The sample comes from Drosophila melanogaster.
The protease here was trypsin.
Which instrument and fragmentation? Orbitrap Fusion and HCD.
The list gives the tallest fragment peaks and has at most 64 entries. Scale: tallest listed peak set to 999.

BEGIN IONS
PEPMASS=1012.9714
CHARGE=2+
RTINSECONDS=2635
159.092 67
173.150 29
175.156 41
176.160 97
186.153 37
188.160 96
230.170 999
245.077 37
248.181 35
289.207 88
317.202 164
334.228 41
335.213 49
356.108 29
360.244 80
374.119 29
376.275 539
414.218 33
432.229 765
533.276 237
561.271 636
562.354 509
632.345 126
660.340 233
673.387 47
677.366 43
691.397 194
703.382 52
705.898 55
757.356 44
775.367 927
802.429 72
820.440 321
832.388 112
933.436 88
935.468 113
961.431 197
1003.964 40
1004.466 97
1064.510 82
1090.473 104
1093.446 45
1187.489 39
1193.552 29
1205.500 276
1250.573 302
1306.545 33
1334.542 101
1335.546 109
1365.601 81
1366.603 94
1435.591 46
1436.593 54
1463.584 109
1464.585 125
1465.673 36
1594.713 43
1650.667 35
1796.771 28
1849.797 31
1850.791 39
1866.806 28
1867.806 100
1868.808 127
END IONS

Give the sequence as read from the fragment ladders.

For the precursor at m/z 1012.9714 in charge state 2+, the neutral mass is 2023.928 Da.

We read the y series from the C-terminus, starting from water plus a proton (19.018):
y1 376.275: +357.257 = K(+229.16)
y2 562.354: +186.079 = W
y3 691.397: +129.043 = E
y4 820.440: +129.043 = E
y5 935.468: +115.028 = D
y6 1064.510: +129.042 = E
y7 1193.552: +129.042 = E
y8 1250.573: +57.021 = G
y9 1365.601: +115.028 = D
Step from the final y ion to the whole peptide (MH+): 659.33 = residues not identified by this step

b ladder (N-terminus first), start = proton (1.007):
b1 317.202: +316.195 = S with the terminal +229.16
b2 432.229: +115.027 = D
b3 561.271: +129.042 = E
b4 660.340: +99.069 = V
b5 775.367: +115.027 = D
b6 832.388: +57.021 = G
b7 961.431: +129.043 = E
b8 1090.473: +129.042 = E
b9 1205.500: +115.027 = D
b10 1334.542: +129.042 = E
b11 1463.584: +129.042 = E
From the last b ion to the whole peptide (MH+ - H2O): 543.34 = possibly K(+229.16) + W (order not shown)

Assigned peptide [TMT6plex]-SDEVDGEEDEEWK[TMT6plex], theoretical mass 2023.926 Da.

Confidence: high
Peak assignments: 230.170 is whole tag, 775.367 is b5, 432.229 is b2, 561.271 is b3, 376.275 is y1, 562.354 is y2, 820.440 is y4, 1250.573 is y8, 1205.500 is b9, 533.276 is a3, 660.340 is b4, 961.431 is b7, 691.397 is y3, 317.202 is b1, 632.345 is a4, 1464.585 is b11 isotope, 935.468 is y5, 832.388 is b6, 1335.546 is b10 isotope, 1463.584 is b11, 1090.473 is b8, 1334.542 is b10, 1366.603 is y9 isotope, 933.436 is a7, 289.207 is a1, 1064.510 is y6, 1365.601 is y9, 802.429 is y4-H2O, 159.092 is immonium W, 1436.593 is a11 isotope, 673.387 is y3-H2O, 1435.591 is a11, 757.356 is b5-H2O, 1003.964 is precursor-H2O++, 1187.489 is b9-H2O, 245.077 is internal DE, 414.218 is b2-H2O, 1306.545 is a10, 1193.552 is y7, 374.119 is internal EED, 356.108 is internal EED-H2O